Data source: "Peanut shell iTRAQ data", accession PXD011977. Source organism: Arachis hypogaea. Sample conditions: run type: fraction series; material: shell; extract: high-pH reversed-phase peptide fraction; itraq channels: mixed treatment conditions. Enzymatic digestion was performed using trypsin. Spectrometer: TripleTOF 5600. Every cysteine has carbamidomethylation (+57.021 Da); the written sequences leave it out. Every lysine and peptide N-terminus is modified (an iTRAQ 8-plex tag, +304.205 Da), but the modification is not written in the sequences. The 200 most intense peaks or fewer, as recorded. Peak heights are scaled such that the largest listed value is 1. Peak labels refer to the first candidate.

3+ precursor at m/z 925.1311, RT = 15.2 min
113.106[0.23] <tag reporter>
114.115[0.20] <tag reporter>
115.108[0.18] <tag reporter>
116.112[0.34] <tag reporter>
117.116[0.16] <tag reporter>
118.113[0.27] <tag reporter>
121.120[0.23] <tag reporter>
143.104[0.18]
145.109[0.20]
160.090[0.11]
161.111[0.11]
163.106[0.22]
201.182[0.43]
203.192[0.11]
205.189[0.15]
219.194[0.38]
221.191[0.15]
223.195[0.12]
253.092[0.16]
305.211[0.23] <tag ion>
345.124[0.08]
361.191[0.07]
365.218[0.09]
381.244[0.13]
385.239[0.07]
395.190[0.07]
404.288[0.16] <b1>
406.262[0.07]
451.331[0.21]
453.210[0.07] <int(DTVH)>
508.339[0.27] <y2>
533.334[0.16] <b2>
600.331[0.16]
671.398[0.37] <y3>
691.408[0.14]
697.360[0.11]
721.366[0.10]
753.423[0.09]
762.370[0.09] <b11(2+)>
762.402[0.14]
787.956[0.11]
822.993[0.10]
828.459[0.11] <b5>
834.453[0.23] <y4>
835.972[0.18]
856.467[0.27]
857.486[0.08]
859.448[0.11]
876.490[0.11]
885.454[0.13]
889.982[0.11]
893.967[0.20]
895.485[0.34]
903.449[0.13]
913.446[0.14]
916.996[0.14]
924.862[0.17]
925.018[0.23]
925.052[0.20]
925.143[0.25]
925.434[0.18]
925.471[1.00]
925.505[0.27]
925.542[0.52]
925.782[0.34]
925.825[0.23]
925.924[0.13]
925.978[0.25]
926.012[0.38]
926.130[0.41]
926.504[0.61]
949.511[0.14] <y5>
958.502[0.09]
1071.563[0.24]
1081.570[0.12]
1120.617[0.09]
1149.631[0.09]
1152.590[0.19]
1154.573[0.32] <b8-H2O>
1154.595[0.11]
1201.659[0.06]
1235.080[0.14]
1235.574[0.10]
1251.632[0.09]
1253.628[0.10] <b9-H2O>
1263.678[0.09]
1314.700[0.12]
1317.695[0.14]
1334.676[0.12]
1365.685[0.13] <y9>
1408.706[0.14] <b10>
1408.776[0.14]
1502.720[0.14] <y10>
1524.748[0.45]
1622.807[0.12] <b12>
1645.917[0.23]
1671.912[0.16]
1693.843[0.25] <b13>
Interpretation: VETGHQDTVHDVAMDYYGK, 0.99
Mods: only the fixed ones
Intensity explained: 25%
Observed mass: 2772.371 Da
Order not shown by the fragments: T3-H5, Q6-V9, G18-K19